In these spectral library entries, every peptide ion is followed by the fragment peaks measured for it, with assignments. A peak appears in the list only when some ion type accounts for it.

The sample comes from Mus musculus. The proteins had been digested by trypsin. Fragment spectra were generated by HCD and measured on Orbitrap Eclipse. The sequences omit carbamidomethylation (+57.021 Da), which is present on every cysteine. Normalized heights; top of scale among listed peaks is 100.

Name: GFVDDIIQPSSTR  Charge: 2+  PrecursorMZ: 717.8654
120.0802 16 Imm-F
175.1187 22 y1
177.1014 25 a2
205.0964 27 b2
304.1663 11 b3
330.1289 15 internal-VDD
547.2833 78 y5
657.3257 11 y6-H2O
675.3406 39 y6
788.4214 100 y7
901.5031 25 y8
1016.5331 31 y9
1131.5656 32 y10
ID confidence: near certain, 99%

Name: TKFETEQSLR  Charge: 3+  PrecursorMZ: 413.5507
86.0962 44 Imm-L/I
101.0707 14 Imm-Q
102.0547 32 Imm-E
120.0805 100 Imm-F
158.0924 16 y1-NH3
175.1187 62 y1
203.1024 18 internal-ET-CO
212.1390 15 b2-H2O
230.1502 15 b2
231.0976 17 internal-ET
249.1232 15 internal-FE-CO
277.1177 14 internal-FE
288.2029 21 y2
375.2358 66 y3
485.2838 16 y4-H2O
486.2684 35 y4-NH3
503.2945 57 y4
614.3270 13 y5-H2O
ID confidence: near certain, 98%

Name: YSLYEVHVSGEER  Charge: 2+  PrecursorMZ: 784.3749
110.0711 19 Imm-H
136.0757 46 Imm-Y
175.1192 47 y1
223.1083 17 a2
251.1033 17 b2
304.1627 28 y2
346.1782 37 b3-H2O
407.1987 19 y7^2
577.2632 51 y5
602.7887 21 y10^2
676.3313 54 y6
702.8495 21 y12^2
813.3917 100 y7
912.4599 60 y8
1041.5046 48 y9
1204.5754 42 y10
ID confidence: near certain, 99%

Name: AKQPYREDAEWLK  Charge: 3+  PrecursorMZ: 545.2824
129.1016 100 y1-H2O
130.0856 12 y1-NH3
136.0750 9 Imm-Y
147.1122 21 y1
159.0910 22 Imm-W
200.1385 21 b2
260.1962 12 y2
300.1694 5 internal-WL
328.1972 16 b3
446.2745 9 y3
521.6020 6 y12^3
646.3495 6 y5
653.8245 95 y10^2
708.8487 26 y11-H2O^2
709.3431 39 y11-NH3^2
717.8532 40 y11^2
1188.5669 5 b10
ID confidence: near certain, 99%